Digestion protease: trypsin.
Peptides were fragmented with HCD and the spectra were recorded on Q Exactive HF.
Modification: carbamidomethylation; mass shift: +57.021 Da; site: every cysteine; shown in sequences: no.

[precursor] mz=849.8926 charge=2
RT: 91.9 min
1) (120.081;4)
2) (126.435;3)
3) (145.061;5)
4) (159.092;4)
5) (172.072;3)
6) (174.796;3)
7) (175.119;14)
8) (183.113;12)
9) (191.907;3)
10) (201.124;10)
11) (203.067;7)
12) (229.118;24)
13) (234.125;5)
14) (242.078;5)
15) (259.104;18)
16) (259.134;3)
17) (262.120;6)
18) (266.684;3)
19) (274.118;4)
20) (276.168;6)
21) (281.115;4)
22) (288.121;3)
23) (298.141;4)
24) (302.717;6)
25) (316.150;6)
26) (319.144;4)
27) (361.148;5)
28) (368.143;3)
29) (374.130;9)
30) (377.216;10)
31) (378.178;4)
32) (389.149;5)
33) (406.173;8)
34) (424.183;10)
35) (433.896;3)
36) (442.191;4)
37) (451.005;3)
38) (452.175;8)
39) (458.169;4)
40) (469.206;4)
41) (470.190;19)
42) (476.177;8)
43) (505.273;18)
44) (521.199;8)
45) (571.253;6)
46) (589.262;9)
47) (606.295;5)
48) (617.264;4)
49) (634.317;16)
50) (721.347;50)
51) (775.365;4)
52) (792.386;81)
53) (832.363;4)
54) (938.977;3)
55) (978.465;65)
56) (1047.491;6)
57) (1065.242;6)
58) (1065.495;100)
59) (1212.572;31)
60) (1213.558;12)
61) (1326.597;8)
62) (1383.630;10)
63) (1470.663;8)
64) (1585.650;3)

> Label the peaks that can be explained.
ion	m/z
y1 +R	175.119
y2 +T	276.168
y3 +T	377.216
y4 +Q	505.273
y5 +E	634.317
y6 +S	721.347
y7 +A	792.386
y8 +W	978.465
y9 +S	1065.495
y10 +F	1212.572
y11 +N	1326.597
y12 +G	1383.630
y13 +S	1470.663
b2 +LD	229.118
b3 +S	316.150
y7-NH3	775.365
y9-H2O	1047.491
b3-H2O	298.141
b5-H2O	469.206
b5-NH3	470.190
a2	201.124
int(SG)	145.061
int(GN)	172.072
int(DS)	203.067
int(NF-CO)	234.125
int(SGN)	259.104
int(NF)	262.120
int(SW)	274.118
int(ASE)	288.121
int(DSGN)	374.130
int(SGNF)	406.173
F immonium	120.081
W immonium	159.092

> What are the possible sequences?
LDSGNFSWASEQTTR, 0.99

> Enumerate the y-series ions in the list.
y1, y2, y3, y4, y5, y6, y7, y8, y9, y10, y11, y12 and y13.